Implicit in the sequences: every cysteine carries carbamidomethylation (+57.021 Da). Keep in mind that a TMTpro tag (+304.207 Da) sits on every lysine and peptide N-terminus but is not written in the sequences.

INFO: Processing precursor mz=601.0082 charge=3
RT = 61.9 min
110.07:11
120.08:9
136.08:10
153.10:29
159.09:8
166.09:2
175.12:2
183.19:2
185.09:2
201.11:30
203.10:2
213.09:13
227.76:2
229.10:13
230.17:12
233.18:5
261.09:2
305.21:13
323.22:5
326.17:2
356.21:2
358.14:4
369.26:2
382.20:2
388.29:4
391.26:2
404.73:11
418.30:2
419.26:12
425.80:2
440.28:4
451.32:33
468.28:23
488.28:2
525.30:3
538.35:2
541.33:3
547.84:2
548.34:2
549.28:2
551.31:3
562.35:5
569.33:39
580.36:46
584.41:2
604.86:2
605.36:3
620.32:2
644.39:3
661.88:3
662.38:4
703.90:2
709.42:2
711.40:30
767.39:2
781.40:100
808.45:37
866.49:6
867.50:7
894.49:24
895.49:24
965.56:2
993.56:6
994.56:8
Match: YTPDIVPMEK
Reliability: high
Mass error: +2.2 ppm
Explained intensity: 75%
Bond coverage: 8 of 9
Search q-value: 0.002
Species: Homo sapiens
Measured neutral mass: 1800.003 Da
Stretches of unproven order: P3-D4
Identified fragments: 136.08: immonium Y, 185.09: internal PD-CO, 201.11: internal PM-CO, 213.09: internal PD, 229.10: internal PM, 261.09: internal ME, 305.21: whole tag, 326.17: internal PDI, 356.21: y3 2+, 358.14: internal PME, 404.73: y4 2+, 440.28: a1, 451.32: y1, 468.28: b1, 541.33: a2, 551.31: b2-H2O, 562.35: y2-H2O, 569.33: b2, 580.36: y2, 711.40: y3, 781.40: b4, 808.45: y4, 866.49: a5, 894.49: b5, 895.49: b5 iso1, 965.56: a6, 993.56: b6

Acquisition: Sample from Homo sapiens. Experimental condition: material: cells. Protease for the digest: trypsin. Tandem mass spectra were obtained by HCD.